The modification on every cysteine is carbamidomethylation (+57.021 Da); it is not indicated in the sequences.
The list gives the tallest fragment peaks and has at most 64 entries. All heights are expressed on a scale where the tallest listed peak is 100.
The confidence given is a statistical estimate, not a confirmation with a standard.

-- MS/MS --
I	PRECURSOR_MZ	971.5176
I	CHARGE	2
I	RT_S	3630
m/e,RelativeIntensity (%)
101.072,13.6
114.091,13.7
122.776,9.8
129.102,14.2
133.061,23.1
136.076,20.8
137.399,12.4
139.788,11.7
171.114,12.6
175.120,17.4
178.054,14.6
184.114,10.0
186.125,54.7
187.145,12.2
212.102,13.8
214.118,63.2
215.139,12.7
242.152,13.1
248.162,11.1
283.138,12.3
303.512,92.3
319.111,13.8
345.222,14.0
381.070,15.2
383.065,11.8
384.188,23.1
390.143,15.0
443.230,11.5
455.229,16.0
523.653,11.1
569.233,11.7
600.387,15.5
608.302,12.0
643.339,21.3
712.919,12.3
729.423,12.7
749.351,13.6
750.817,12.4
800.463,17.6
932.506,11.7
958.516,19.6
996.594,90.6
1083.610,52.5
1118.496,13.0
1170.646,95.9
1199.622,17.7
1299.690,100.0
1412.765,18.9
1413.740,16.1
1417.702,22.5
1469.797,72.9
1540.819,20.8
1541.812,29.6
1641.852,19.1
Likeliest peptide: NVSTAGLESSPVAEALAGLR (almost certain)
Mods: none
Formula: C82H140N24O30
Calculated monoisotopic mass: 1941.0167 Da
Backbone bonds with an ion: 14 of 19
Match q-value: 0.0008
Order not shown by the fragments: N1-V2, P11-V12, A15-A17, G18-L19
Interpreted peaks: internal GL (171.114) | y1 (175.120) | a2 (186.125) | b2 (214.118) | b3-H2O (283.138) | y3 (345.222) | b4-H2O (384.188) | b5-H2O (455.229) | y6 (600.387) | b7 (643.339) | y7 (729.423) | y8 (800.463) | y10 (996.594) | y11 (1083.610) | y12 (1170.646) | y13 (1299.690) | y14 (1412.765) | y15 (1469.797) | y16 (1540.819) | y16 13C (1541.812) | y17 (1641.852)

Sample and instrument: The analysed material came from Cohnella sp. Digestion enzyme: trypsin. Which instrument and fragmentation? Q Exactive HF and HCD.